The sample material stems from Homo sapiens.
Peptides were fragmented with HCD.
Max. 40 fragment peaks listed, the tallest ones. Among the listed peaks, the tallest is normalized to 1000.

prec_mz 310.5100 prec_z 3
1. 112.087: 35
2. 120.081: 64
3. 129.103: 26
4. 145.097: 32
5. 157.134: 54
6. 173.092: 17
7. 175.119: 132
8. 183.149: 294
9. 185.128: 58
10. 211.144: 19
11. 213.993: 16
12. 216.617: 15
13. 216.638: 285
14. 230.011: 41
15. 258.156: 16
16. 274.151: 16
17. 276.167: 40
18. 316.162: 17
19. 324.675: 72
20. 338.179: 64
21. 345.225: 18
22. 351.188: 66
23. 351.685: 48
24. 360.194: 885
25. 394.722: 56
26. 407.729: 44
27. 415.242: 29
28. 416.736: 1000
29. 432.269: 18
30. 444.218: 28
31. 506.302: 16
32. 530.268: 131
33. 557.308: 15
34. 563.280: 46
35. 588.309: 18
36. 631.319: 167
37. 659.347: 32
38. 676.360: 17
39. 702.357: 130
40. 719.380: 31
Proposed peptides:
- PIATDRTR 99%
Modified residues: none; Elemental formula: C38H68N14O13; Theoretical neutral mass: 928.5090 Da; Error: -0.9 ppm; Intensity explained: 88%; Cleavages seen: 7 of 7; Organism: Homo sapiens; Residues whose order the peaks leave open: none
What each peak is: 112.087 R-NH3 immonium, 145.097 AT-CO internal, 157.134 IA-CO internal, 173.092 AT internal, 175.119 y_1, 183.149 a_2, 185.128 IA internal, 211.144 b_2, 216.638 y_3^2, 258.156 y_2-H2O, 274.151 y_4^2, 276.167 y_2, 316.162 y_5-NH3^2, 324.675 y_5^2, 351.188 y_6-H2O^2, 360.194 y_6^2, 407.729 y_7-H2O^2, 415.242 y_3-NH3, 416.736 y_7^2, 432.269 y_3, 444.218 ATDR internal, 530.268 y_4-NH3, 631.319 y_5-NH3, 702.357 y_6-NH3, 719.380 y_6